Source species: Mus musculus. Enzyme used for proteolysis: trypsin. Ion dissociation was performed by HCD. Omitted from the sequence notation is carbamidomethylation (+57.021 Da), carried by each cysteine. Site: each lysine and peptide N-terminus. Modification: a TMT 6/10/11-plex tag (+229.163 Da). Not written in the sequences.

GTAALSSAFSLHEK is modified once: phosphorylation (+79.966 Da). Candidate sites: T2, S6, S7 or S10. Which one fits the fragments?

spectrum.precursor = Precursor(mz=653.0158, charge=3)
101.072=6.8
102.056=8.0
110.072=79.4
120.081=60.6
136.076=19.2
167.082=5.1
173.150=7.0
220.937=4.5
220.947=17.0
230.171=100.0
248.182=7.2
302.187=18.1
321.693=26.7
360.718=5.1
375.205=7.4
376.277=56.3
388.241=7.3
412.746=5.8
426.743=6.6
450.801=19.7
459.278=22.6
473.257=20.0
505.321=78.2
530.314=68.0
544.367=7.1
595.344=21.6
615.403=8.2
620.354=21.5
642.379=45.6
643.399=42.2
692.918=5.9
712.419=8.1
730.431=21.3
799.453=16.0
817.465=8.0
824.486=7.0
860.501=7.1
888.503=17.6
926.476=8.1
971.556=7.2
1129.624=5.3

Compatible with b7 at 817.465 and b8 at 888.503: S10. Not compatible: S7. Localization to S10 is in line with b6 at 730.431, b7 at 817.465 and b8 at 888.503; localization to S6 is not. Putting the modification on S10 matches b3 at 459.278, b4 at 530.314 and b5 at 643.399; putting it on T2 does not. Modified at S10: GTAALSSAFS[Phospho]LHEK.

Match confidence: 99%
Peak annotations: 230.17 intact tag, 110.07 Imm-H, 505.32 y2, 530.31 b4, 120.08 Imm-F, 376.28 y1, 642.38 y3, 643.40 b5, 321.69 y3²⁺, 459.28 b3, 620.35 parent-H3PO4³⁺, 730.43 b6, 888.50 b8, 799.45 b7-H2O, 615.40 a5, 712.42 b6-H2O, 102.06 Imm-E, 817.47 b7, 388.24 b2, 971.56 y6-H3PO4, 860.50 a8, 824.49 y5-H3PO4, 412.75 y5-H3PO4²⁺, 1129.62 y8-H3PO4